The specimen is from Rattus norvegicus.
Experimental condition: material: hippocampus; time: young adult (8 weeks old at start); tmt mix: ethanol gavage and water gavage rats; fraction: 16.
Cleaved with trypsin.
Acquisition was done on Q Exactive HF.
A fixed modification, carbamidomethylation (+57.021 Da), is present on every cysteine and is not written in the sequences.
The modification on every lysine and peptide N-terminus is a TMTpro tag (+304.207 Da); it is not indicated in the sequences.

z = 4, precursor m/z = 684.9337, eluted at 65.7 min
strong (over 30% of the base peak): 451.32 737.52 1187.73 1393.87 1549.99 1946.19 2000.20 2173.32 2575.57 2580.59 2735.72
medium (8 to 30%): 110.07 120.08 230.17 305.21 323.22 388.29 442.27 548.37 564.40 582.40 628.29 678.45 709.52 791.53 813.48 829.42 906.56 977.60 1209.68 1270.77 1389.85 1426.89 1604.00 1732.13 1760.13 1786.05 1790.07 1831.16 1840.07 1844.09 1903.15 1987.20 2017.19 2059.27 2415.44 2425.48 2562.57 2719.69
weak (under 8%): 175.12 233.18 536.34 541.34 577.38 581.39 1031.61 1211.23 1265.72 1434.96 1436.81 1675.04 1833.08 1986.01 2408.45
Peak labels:
451.32: y1
564.40: y2
678.45: y3
791.53: y4
906.56: y5
977.60: y6
1187.73: y8
1903.15: y12
2000.20: y13
737.52: b1
1434.96: b5
1549.99: b6
1760.13: b8
1831.16: b9
1946.19: b10
2059.27: b11
2173.32: b12
709.52: a1
1732.13: a8
813.48: int PPAKD
305.21: cleaved tag
Proposed peptide: KPPAKDPLADLNIK, probability 99%
Modified residues: only the fixed ones
Chemical formula: C101[13C]28H218N22[15N]8O32
Error: +0.0 ppm
Bond coverage: 10 of 13
Source protein: Clathrin coat assembly protein AP180 (Snap91, Q05140)
Protein's organism: Rattus norvegicus
Neutral mass: 2735.706 Da
Residues the ladder does not order: P3-K5, P7-L8